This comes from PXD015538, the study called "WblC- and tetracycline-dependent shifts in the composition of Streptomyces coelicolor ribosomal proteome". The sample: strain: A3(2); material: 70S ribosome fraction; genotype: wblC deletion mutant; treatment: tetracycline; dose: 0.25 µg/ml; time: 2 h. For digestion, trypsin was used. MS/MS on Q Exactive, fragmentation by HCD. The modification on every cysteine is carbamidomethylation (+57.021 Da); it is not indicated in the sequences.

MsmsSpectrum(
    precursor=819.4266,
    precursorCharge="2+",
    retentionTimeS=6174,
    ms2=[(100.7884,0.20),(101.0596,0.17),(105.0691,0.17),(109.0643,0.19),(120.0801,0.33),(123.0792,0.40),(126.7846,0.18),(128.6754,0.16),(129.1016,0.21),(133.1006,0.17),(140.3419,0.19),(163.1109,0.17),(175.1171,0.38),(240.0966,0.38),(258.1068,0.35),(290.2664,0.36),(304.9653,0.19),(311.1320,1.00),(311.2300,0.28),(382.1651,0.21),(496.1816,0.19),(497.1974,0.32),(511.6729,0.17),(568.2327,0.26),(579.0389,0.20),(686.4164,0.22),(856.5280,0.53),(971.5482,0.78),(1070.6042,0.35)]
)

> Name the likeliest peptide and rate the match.
(pyro)-QQAADAVDAVLDALVR - 0.99

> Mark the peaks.
175.1171 y1, 686.4164 y6, 856.5280 y8, 971.5482 y9, 1070.6042 y10, 240.0966 b2, 311.1320 b3, 382.1651 b4, 497.1974 b5, 568.2327 b6, 258.1068 internal AAD